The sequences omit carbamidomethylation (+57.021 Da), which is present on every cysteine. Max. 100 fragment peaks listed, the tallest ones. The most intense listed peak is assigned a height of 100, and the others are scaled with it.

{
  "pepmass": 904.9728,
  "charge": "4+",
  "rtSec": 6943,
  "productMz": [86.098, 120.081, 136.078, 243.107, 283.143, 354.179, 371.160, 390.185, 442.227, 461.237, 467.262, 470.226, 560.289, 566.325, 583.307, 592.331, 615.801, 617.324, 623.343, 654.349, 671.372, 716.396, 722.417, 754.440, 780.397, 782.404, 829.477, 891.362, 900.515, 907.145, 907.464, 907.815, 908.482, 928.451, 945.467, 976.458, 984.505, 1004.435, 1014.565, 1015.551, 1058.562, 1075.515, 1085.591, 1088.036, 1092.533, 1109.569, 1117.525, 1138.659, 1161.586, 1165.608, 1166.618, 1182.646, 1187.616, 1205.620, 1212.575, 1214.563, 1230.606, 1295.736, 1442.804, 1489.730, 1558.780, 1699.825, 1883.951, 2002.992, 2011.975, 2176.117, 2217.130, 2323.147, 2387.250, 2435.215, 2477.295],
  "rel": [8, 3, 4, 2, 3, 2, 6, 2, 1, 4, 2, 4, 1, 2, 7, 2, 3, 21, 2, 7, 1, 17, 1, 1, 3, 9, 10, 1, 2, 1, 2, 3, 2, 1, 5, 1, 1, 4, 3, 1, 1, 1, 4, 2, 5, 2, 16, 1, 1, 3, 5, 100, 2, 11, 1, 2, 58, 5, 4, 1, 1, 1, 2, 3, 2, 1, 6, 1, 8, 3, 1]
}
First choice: M(+15.99)VDDNGKDLLLPGTDVIAQYFLPANALVGVADGAK
Conf.: near certain
Runners-up: none in contention
PTMs: oxidation on M1 | Calculated mass: 3615.8495 Da | Matched intensity: 76% | Bonds covered: 17 of 34 | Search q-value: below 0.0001 | Protein's organism: Pseudomonas fluorescens | Order not shown by the fragments: M1-D8, P12-V16, I17-A18, G29-V30, A31-K35
Annotation: 461.237 y5, 617.324 y7, 716.396 y8, 829.477 y9, 900.515 y10, 1014.565 y11, 1085.591 y12, 1182.646 y13, 1295.736 y14, 1442.804 y15, 2387.250 y24, 891.362 b8, 1004.435 b9, 1117.525 b10, 1230.606 b11, 615.801 b11²⁺, 1699.825 b16, 1883.951 b18, 2011.975 b19, 1088.036 b20²⁺, 1161.586 b21²⁺, 2435.215 b22, 1165.608 y13-NH3, 583.307 y13-NH3²⁺, 1212.575 b11-H2O, 283.143 internal PAN, 354.179 internal PANA, 371.160 internal PGTD, 467.262 internal PANAL, 470.226 internal PGTDV, 86.098 imm(L/I), 120.081 imm(F), 136.078 imm(Y)

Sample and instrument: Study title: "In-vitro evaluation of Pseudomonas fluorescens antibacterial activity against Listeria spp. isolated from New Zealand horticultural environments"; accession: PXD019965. Species sampled: Pseudomonas fluorescens. Sample conditions: material: cells; medium: BHI broth; time: 24 h growth; extract: whole-cell lysate, tryptic digest. Digest: trypsin. Instrument: TripleTOF 6600.